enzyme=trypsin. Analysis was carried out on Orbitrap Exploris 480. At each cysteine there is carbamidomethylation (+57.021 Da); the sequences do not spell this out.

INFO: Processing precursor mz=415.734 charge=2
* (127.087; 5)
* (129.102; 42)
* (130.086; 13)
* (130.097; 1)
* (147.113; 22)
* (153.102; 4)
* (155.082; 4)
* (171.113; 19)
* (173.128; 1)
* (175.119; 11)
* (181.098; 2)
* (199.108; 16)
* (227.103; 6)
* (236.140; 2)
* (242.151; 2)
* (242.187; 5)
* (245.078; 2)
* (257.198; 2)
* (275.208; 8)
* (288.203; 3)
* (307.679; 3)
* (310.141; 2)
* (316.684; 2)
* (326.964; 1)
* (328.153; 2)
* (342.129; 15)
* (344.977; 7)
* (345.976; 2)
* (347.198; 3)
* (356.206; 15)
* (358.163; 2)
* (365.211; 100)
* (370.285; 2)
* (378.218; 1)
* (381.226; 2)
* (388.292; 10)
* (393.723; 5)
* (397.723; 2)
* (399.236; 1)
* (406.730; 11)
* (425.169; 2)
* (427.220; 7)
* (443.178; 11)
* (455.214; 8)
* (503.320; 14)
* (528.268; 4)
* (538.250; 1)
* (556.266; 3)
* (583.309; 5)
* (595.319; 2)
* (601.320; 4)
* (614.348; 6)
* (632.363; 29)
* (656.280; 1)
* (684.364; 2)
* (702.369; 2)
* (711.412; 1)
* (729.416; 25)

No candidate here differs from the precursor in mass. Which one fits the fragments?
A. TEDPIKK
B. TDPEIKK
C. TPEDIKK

TPEDIKK, labeled C. b and y ion matches: 8 for A, 8 for B and 13 for C.

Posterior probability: 0.99
Fragment ions: 129.10: y1-H2O, 130.09: y1-NH3, 147.11: y1, 171.11: a2, 181.10: b2-H2O, 199.11: b2, 227.10: internal-PE, 242.19: internal-IK, 245.08: internal-ED, 257.20: y2-H2O, 275.21: y2, 307.68: y5-H2O++, 310.14: b3-H2O, 316.68: y5++, 328.15: b3, 342.13: internal-PED, 356.21: y6-H2O++, 358.16: internal-EDI, 365.21: y6++, 388.29: y3, 406.73: precursor-H2O++, 425.17: b4-H2O, 443.18: b4, 455.21: internal-PEDI, 503.32: y4, 528.27: a5, 538.25: b5-H2O, 556.27: b5, 583.31: internal-PEDIK, 614.35: y5-H2O, 632.36: y5, 684.36: b6, 711.41: y6-H2O, 729.42: y6